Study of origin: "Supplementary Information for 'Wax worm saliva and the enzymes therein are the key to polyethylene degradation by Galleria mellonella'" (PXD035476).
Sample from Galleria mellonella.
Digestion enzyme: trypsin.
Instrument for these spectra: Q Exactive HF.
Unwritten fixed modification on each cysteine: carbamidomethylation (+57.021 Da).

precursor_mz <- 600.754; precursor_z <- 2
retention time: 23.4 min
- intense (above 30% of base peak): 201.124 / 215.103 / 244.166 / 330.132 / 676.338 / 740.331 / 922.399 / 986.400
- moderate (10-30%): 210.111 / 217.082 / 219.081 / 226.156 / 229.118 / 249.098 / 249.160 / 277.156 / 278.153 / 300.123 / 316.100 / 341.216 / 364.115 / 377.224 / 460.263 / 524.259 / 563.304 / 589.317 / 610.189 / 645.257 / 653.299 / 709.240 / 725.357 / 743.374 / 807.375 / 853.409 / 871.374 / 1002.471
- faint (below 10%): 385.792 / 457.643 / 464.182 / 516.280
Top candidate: DVDMSEM(+15.99)VMK, 98%
Modifications: oxidation on M7
Theoretical neutral mass: 1199.4872 Da
Intensity explained: 60%
Bond coverage: 7 of 9
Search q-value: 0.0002
Order not shown by the fragments: D1-V2, M9-K10
What each peak is: 215.103 b2, 278.153 y2, 330.132 b3, 364.115 internal SEM(+15.99), 377.224 y3, 460.263 y4-CH4SO, 524.259 y4, 653.299 y5, 676.338 y6-CH4SO, 740.331 y6, 807.375 y7-CH4SO, 871.374 y7, 922.399 y8-CH4SO, 986.400 y8